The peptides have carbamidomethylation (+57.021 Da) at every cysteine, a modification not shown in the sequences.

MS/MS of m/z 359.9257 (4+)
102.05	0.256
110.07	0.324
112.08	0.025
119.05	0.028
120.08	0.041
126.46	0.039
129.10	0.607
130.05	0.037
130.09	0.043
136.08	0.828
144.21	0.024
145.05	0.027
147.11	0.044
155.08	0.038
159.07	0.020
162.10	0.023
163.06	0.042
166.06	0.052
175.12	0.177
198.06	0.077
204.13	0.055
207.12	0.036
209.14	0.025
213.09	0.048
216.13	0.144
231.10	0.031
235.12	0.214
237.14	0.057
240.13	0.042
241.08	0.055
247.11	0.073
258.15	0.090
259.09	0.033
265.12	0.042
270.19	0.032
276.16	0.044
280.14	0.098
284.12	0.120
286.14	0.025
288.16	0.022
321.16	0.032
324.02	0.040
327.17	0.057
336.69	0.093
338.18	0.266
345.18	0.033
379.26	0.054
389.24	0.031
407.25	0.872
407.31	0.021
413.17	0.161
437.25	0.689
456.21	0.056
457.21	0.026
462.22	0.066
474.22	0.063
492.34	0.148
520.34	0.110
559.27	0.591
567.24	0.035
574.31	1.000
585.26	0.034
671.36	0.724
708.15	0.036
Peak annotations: 175.12 [y1+ +R] | 338.18 [y2+ +Y] | 437.25 [y3+ +V] | 574.31 [y4+ +H] | 671.36 [y5+ +P] | 216.13 [b2+ +SK] | 345.18 [b3+ +E] | 474.22 [b4+ +E] | 321.16 [y2-NH3+] | 327.17 [b3-H2O+] | 456.21 [b4-H2O+] | 585.26 [b5-H2O+] | 207.12 [int PH-CO] | 209.14 [int HV-CO] | 231.10 [int EE-CO] | 235.12 [int PH] | 237.14 [int HV] | 240.13 [int KE-H2O] | 241.08 [int EE-H2O] | 258.15 [int KE] | 259.09 [int EE] | 102.05 [Imm-E] | 110.07 [Imm-H] | 136.08 [Imm-Y]
Top candidate: SKEEEYPHVYR (confident, 99%)
Modifications: none
Elemental formula: C64H93N17O21
Mass error: +0.3 ppm
Matched intensity: 57%
Cleavages seen: 8 of 10
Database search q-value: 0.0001
From protein: Activating signal cointegrator 1 complex subunit 3 (SMACR_00949, A0A8S8ZWT6)
Location: 240-250
Observed mass: 1435.674 Da
Further peaks fit a co-eluting peptide: RLHLPGEEK (3+), giving 147.11 [y1+] | 270.19 [b2+] | 276.16 [y2+] | 407.25 [b3+] | 462.22 [y4+] | 520.34 [b4+] | 559.27 [y5+]

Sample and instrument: This one is from Sordaria macrospora. Mycelium ground in liquid nitrogen, buffer extraction, ethanol precipitation, trypsin or GluC digestion; fractionated peptides on Ultimate 3000 nanoLC with Q Exactive HF, or unfractionated on Orbitrap Fusion Lumos for label-free quantification and PRM; PEAKS searches. Conditions of this sample: strain: R19027 (wild type); genotype: wild type; genome: PRJNA391581; material: mycelium; time: 7 days; medium: BMM liquid medium; method: trypsin digestion, pH 8. Proteolytic enzyme: trypsin.